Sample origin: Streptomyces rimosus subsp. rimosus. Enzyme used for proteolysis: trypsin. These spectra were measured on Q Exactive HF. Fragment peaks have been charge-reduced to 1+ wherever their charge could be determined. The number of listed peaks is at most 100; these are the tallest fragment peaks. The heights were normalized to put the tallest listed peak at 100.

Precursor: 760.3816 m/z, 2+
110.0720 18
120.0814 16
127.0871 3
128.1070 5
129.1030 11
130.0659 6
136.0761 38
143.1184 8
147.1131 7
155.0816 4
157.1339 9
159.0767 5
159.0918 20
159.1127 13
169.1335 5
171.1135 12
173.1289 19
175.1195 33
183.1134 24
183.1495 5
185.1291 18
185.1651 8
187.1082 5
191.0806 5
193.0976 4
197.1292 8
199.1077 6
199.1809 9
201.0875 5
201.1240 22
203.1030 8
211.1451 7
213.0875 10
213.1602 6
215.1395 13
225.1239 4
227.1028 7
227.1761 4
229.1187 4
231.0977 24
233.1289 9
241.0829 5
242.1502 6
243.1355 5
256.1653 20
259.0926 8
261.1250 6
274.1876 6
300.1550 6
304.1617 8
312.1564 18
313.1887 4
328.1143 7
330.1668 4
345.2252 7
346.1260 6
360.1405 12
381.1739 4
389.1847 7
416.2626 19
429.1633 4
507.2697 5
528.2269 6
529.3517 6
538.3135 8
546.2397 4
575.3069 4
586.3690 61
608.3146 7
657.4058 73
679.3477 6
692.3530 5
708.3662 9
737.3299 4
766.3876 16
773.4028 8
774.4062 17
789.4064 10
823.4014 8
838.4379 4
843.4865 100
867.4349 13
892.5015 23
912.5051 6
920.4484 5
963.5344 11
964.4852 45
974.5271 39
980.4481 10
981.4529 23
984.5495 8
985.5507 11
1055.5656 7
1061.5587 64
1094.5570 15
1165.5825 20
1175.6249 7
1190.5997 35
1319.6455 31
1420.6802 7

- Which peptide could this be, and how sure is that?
  VTEESMWAGIAAVR [secure]

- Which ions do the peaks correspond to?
  143.1184: int(GI-CO), 157.1339: int(IA-CO), 159.0918: immonium W, 171.1135: int(GI), 173.1289: a2, 175.1195: y1, 183.1134: b2-H2O, 185.1291: int(IA), 201.1240: b2, 203.1030: int(TE-CO), 213.0875: int(TE-H2O), 231.0977: int(TE), 241.0829: int(EE-H2O), 242.1502: int(AGI), 256.1653: int(IAA), 259.0926: int(EE), 274.1876: y2, 312.1564: b3-H2O, 313.1887: int(AGIA), 328.1143: int(EES-H2O), 330.1668: b3, 345.2252: y3, 346.1260: int(EES), 360.1405: int(TEE), 416.2626: y4, 528.2269: b5-H2O, 529.3517: y5, 546.2397: b5, 586.3690: y6, 657.4058: y7, 843.4865: y8, 974.5271: y9, 1061.5587: y10, 1190.5997: y11, 1319.6455: y12, 1420.6802: y13

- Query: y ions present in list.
  y1, y2, y3, y4, y5, y6, y7, y8, y9, y10, y11, y12 and y13.

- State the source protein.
  Methionine aminopeptidase (map-1, A0ABY3Z3L7), residues 127 to 140.

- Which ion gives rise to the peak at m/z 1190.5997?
  Identity of m/z 1190.5997: y11 - the last 11 residues (ESMWAGIAAVR), charge 1+.

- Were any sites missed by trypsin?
  No, none.